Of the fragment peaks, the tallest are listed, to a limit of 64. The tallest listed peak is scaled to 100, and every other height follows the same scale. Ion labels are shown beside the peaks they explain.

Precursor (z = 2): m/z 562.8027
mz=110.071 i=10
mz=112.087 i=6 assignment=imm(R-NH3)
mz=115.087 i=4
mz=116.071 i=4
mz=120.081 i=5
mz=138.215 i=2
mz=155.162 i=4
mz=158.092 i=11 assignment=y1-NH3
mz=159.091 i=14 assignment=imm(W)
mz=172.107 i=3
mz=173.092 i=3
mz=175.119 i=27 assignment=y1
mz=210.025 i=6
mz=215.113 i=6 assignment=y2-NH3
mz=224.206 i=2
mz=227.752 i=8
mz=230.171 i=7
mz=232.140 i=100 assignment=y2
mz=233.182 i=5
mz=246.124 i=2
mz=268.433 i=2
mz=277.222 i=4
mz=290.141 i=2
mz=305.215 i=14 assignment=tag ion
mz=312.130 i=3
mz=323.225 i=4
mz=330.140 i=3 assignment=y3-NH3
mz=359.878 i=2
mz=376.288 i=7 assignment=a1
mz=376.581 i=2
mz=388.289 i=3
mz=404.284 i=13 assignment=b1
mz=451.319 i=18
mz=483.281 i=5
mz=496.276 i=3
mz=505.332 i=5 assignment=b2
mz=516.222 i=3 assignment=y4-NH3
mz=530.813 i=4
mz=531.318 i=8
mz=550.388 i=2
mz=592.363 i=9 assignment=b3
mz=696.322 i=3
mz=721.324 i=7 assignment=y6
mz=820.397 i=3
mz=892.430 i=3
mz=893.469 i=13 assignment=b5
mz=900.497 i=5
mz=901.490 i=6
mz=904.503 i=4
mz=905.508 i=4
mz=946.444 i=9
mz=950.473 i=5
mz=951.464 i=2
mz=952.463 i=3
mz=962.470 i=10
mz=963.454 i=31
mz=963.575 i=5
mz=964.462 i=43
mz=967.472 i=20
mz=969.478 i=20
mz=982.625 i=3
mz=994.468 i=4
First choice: (tmtpro)-VTSWDGR (95%)
PTMs: a TMTpro tag on the N-terminus
Elemental formula: C43[13C]7H78N12[15N]2O15
Error: -3.4 ppm
Matched intensity: 43%
Cleavages seen: 5 of 6
From protein: 5-cytosine rRNA methyltransferase NSUN4 (NSUN4, Q96CB9)
Residues: 233-239
Taxon: Homo sapiens
Precursor neutral mass: 1123.591 Da
Residues whose order the peaks leave open: W4-D5

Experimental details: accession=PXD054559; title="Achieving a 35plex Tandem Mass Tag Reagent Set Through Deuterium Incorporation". Biological source: Homo sapiens. Proteolytic enzyme: trypsin. These are HCD spectra.